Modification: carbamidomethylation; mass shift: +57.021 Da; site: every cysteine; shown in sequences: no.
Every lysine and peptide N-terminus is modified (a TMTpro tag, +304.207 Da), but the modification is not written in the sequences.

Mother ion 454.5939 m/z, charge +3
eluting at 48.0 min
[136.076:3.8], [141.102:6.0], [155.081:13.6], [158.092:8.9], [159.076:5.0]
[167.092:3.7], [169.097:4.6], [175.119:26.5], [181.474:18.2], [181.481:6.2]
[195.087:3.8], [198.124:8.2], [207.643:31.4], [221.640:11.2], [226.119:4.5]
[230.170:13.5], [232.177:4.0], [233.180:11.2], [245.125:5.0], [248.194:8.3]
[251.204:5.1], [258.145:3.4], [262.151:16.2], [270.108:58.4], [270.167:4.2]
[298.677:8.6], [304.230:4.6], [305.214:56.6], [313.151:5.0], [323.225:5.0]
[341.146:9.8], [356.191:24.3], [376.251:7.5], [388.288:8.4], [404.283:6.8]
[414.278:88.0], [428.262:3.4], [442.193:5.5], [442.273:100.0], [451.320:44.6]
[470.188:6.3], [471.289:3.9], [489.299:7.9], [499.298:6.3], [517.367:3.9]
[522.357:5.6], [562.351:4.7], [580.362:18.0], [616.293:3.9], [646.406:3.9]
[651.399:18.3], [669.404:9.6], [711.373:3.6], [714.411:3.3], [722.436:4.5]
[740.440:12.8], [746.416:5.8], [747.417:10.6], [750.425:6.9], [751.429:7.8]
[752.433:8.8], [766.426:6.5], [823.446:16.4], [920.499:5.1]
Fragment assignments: 451.320 = y1 +K | 580.362 = y2 +E | 651.399 = y3 +A | 766.426 = y4 +D | 823.446 = y5 +G | 920.499 = y6 +P | 442.273 = b1 +H | 221.640 = b1++ | 270.167 = b2++ +P | 298.677 = b3++ +G | 711.373 = b4 +D | 356.191 = b4++ | 562.351 = y2-H2O | 414.278 = a1 | 155.081 = int(PG) | 270.108 = int(PGD) | 341.146 = int(PGDA) | 470.188 = int(PGDAE) | 305.214 = whole tag
Proposed sequence: HPGDAEK (firm)
Molecular formula: C47[13C]14H98N12[15N]4O18 | Calculated mass: 1360.7596 Da | Precursor mass error: +0.2 ppm | Explained intensity: 59% | Order taken from the database: none

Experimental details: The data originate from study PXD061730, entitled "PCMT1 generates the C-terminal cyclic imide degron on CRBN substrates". The study's record names Homo sapiens and Mus musculus. Experimental condition: run type: fraction series; material: hippocampus; tmt channels: wild type and Crbn knockout mice (4 each); fraction: 14. The proteins underwent trypsin digestion. Instrument used: Orbitrap Eclipse. Fragmentation used: HCD.